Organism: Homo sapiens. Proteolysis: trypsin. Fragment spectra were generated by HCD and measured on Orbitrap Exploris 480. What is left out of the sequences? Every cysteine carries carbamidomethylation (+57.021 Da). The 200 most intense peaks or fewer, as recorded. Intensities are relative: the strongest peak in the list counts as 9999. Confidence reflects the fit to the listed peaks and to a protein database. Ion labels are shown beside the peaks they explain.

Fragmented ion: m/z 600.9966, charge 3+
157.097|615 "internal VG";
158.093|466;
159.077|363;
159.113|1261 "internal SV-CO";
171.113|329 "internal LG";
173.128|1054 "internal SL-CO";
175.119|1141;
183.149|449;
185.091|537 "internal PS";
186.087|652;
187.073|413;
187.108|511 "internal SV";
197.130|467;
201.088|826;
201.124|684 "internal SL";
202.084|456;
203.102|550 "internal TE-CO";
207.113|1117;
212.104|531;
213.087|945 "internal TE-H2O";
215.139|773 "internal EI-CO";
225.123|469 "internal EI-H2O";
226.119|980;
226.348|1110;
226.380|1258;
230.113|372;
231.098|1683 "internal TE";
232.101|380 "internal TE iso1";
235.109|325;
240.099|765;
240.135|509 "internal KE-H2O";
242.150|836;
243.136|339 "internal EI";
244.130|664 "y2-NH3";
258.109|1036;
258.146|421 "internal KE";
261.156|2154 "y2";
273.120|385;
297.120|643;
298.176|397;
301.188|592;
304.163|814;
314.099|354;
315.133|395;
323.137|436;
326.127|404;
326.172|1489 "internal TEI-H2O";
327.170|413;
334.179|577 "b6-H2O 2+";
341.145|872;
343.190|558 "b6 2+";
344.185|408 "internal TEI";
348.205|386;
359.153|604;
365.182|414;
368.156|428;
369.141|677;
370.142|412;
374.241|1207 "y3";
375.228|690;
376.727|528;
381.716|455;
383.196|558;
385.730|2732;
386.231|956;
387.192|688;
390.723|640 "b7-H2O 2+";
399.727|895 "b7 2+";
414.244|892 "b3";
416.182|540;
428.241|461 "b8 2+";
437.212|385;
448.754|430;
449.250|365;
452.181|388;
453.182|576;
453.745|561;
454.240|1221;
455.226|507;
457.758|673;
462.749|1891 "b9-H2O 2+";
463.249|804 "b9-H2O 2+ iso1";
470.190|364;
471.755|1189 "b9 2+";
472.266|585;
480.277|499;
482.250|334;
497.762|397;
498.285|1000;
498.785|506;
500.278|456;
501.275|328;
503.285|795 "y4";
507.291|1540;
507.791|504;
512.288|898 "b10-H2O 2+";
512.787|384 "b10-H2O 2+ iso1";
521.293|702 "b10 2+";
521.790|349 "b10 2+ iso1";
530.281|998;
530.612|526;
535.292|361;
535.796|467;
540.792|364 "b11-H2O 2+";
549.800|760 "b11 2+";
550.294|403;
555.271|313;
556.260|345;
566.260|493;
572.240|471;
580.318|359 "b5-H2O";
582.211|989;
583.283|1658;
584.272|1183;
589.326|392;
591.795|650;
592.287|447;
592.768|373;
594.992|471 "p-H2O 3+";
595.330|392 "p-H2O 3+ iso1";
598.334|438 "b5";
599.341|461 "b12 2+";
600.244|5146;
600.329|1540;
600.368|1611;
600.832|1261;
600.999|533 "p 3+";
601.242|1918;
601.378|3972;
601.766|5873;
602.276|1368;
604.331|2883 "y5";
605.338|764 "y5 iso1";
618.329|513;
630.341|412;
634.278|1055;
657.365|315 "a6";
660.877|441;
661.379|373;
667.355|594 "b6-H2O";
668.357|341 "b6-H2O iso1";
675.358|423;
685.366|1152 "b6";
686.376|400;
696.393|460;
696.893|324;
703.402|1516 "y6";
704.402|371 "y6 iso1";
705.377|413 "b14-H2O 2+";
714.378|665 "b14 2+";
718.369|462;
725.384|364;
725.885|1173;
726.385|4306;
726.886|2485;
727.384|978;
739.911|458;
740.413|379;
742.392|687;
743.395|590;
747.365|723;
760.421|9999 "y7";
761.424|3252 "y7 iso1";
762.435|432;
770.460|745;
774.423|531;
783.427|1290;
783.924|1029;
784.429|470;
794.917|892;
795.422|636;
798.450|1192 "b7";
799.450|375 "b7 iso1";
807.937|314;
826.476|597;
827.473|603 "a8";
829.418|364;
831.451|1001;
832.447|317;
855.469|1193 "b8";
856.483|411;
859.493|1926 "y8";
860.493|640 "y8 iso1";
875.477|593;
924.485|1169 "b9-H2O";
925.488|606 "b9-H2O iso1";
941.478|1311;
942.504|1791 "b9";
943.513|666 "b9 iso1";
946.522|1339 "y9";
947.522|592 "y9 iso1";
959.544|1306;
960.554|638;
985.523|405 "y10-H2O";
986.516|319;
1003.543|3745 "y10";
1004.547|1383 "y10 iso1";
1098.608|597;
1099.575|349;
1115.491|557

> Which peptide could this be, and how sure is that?
RKEPSSLGSVGVTEINK
Reliability: confident, 99%

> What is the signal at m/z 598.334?
It is b5 at m/z 598.334: the first 5 residues (RKEPS), charge 1+.

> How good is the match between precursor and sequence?
Theory gives m/z 600.9987; the error is then -3.4 ppm.